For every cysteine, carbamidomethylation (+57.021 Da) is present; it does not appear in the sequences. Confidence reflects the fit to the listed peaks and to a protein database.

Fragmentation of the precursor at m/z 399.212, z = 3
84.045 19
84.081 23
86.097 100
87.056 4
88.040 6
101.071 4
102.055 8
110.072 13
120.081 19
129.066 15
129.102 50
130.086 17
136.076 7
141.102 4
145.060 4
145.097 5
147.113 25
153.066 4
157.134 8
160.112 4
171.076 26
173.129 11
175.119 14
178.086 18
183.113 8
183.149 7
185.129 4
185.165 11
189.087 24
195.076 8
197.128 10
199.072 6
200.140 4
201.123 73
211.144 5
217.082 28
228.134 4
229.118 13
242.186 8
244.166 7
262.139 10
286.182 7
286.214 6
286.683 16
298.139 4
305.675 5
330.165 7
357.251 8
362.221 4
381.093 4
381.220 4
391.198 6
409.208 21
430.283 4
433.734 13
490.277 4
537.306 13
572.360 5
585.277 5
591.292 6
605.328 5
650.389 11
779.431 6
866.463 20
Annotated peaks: {"84.045": "immonium E-H2O", "84.081": "immonium K-NH3", "86.097": "immonium L/I", "88.040": "immonium D", "102.055": "immonium E", "120.081": "immonium F", "129.102": "y1-H2O", "130.086": "y1-NH3", "147.113": "y1", "173.129": "internal LS-CO", "183.113": "internal LS-H2O", "189.087": "a2", "199.072": "b2-H2O", "201.123": "internal LS", "217.082": "b2", "229.118": "internal DL", "242.186": "internal IK", "262.139": "y2", "330.165": "b3", "391.198": "y3-H2O", "409.208": "y3", "433.734": "y7^2", "490.277": "y8^2", "537.306": "y4", "650.389": "y5", "779.431": "y6", "866.463": "y7"}
First choice: TDLSEIKFDK
Assignment confidence: 99%
Modifications: none; Molecular formula: C53H86N12O19; Calculated monoisotopic mass: 1194.6132 Da; Explained intensity: 67%; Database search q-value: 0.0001; Precursor neutral mass: 1194.614 Da; Residues the ladder does not order: T1-D2

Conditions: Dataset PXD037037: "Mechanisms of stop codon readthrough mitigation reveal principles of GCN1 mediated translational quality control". The study covers Caenorhabditis elegans and Homo sapiens. Digest: trypsin. Data were collected with HCD fragmentation on Q Exactive HF.